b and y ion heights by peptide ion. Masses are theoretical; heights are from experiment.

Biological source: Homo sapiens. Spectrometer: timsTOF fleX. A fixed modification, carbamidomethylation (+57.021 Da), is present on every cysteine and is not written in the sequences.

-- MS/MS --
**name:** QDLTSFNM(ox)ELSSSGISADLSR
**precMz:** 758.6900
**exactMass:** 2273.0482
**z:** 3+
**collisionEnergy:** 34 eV
MZ;abundance;Annotation
357.177;41;b3
375.235;36;y3
453.238;30;y9^2
458.225;26;b4
490.262;75;y4
545.257;26;b5
561.299;41;y5
596.812;26;y12^2
648.331;100;y6
661.333;47;y13^2
692.325;20;b6
734.851;10;y14^2
761.415;25;y7
791.872;33;y15^2
806.368;21;b7
818.437;29;y8
865.407;37;y16^2
905.469;32;y9
953.403;18;b8
959.447;28;y18^2
992.501;29;y10
1015.989;35;y19^2
1073.502;46;y20^2
1079.533;33;y11
1082.446;22;b9
1192.617;11;y12
1195.530;10;b10
1282.562;21;b11
1321.659;6;y13
1513.647;25;b14

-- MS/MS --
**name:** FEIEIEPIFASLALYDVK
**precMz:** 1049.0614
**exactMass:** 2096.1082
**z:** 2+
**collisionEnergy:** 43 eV
MZ;abundance;Annotation
361.208;35;y3
390.202;39;b3
519.245;85;b4
524.271;41;y4
632.329;49;b5
637.356;38;y5
708.393;7;y6
761.372;100;b6
821.477;28;y7
858.424;51;b7
908.509;27;y8
971.508;38;b8
979.546;16;y9
1118.577;36;b9
1126.614;18;y10
1189.614;28;b10
1239.698;8;y11
1336.751;33;y12
1389.730;25;b12
1465.794;8;y13
1578.878;39;y14

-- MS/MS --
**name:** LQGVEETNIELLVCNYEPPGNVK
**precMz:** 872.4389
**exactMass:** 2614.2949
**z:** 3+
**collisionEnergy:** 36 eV
MZ;abundance;Annotation
514.298;38;y5
527.282;43;b5
589.269;97;y10^2
611.351;100;y6
638.803;61;y11^2
695.345;80;y12^2
740.394;58;y7
751.887;46;y13^2
871.416;49;b8
903.457;17;y8
1017.500;28;y9
1113.542;45;b10
1177.531;27;y10
1226.626;21;b11
1276.599;29;y11
1438.779;38;b13

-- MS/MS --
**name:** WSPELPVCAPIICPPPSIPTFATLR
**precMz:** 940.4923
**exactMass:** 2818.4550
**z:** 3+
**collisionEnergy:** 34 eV
MZ;abundance;Annotation
500.214;48;b4
551.816;44;y10^2
600.343;37;y11^2
607.356;39;y5
613.298;100;b5
648.869;72;y12^2
710.351;33;b6
728.884;52;y13^2
785.427;53;y14^2
805.457;44;y7
809.419;33;b7
890.495;32;y16^2
926.013;50;y17^2
969.450;22;b8
1006.029;57;y18^2
1040.487;26;b9
1102.625;16;y10
1104.089;28;y20^2
1160.631;8;y21^2
1199.678;22;y11
1250.624;20;b11
1296.731;50;y12
1363.708;18;b12
1456.762;18;y13
1523.739;27;b13

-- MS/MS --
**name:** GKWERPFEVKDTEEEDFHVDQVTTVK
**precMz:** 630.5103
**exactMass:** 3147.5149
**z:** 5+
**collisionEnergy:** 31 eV
MZ;abundance;Annotation
372.203;25;b3
448.277;27;y4
513.783;83;y9^2
515.759;34;b8^2
547.345;27;y5
565.293;31;b9^2
587.317;52;y10^2
629.341;37;b10^2
644.830;72;y11^2
657.347;37;b5
675.404;41;y6
686.854;43;b11^2
709.352;56;y12^2
754.399;27;b6
773.873;52;y13^2
790.430;79;y7
801.899;27;b13^2
838.394;41;y14^2
866.420;23;b14^2
888.918;39;y15^2
889.499;45;y8
901.468;21;b7
946.431;12;y16^2
988.455;100;b16^2
1010.479;43;y17^2
1130.519;33;b18^2
1173.626;14;y10

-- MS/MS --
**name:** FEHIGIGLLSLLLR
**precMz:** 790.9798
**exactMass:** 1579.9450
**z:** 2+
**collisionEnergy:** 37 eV
MZ;abundance;Annotation
414.177;29;b3
527.261;49;b4
601.403;45;y5
697.367;100;b6
867.472;22;b8
884.593;84;y8
1054.698;34;y10

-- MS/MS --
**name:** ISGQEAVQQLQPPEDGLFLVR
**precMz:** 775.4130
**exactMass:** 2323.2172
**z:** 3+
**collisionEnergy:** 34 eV
MZ;abundance;Annotation
387.271;42;y3
515.246;31;b5
523.287;44;y9^2
534.340;22;y4
571.814;100;y10^2
586.283;23;b6
635.843;30;y11^2
685.352;37;b7
692.385;20;y12^2
704.445;16;y6
813.410;25;b8
820.444;18;y14^2
941.469;42;b9
1045.568;39;y9
1054.553;30;b10
1106.074;33;y20^2
1142.620;37;y10
1182.611;26;b11
1270.679;24;y11

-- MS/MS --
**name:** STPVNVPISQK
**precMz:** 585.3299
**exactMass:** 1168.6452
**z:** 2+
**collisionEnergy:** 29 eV
MZ;abundance;Annotation
362.203;45;y3
385.208;67;b4
475.287;100;y4
499.251;79;b5
572.340;87;y5
598.320;54;b6
671.409;11;y6
785.452;85;y7
884.520;61;y8
895.488;48;b9
981.573;84;y9

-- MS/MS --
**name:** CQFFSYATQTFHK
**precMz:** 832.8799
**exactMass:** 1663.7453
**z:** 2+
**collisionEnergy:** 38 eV
MZ;abundance;Annotation
289.096;14;b2
431.240;42;y3
436.165;65;b3
532.288;56;y4
583.233;55;b4
660.346;59;y5
670.265;42;b5
761.394;40;y6
832.431;100;y7
833.329;45;b6
904.366;22;b7
995.495;44;y8
1005.413;36;b8
1082.526;85;y9
1229.595;47;y10
1234.520;49;b10
1376.663;25;y11

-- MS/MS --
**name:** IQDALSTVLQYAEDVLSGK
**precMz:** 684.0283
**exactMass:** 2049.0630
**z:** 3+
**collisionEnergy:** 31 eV
MZ;abundance;Annotation
291.166;44;y3
374.198;38;y7^2
404.250;14;y4
409.716;42;y8^2
428.214;39;b4
503.319;39;y5
541.298;46;b5
555.277;41;y10^2
611.819;53;y11^2
618.346;20;y6
628.330;49;b6
661.354;58;y12^2
729.378;33;b7
747.388;69;y7
818.425;31;y8
828.446;42;b8
941.530;54;b9
981.489;100;y9
1069.589;23;b10
1109.547;45;y10
1222.631;49;y11
1232.652;12;b11

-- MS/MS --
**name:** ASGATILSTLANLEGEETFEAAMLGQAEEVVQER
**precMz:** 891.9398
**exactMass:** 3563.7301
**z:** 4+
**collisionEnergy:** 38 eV
MZ;abundance;Annotation
287.135;47;b4
432.220;100;y3
501.267;49;b6
531.289;44;y4
572.783;62;y10^2
614.351;85;b7
629.325;51;y11^2
630.357;15;y5
694.846;49;y12^2
701.383;36;b8
730.364;51;y13^2
759.400;41;y6
802.430;36;b9
830.404;17;y15^2
888.442;78;y7
915.515;69;b10
954.462;50;y17^2
959.479;58;y8
986.552;20;b11
1018.983;38;y18^2
1087.538;22;y9
1100.595;44;b12
1112.015;56;y20^2
1144.559;35;y10
1176.537;32;y21^2
1213.679;16;b13
1233.079;54;y22^2
1257.643;20;y11
1290.100;55;y23^2
1342.721;21;b14
1382.161;88;y25^2
1399.743;17;b15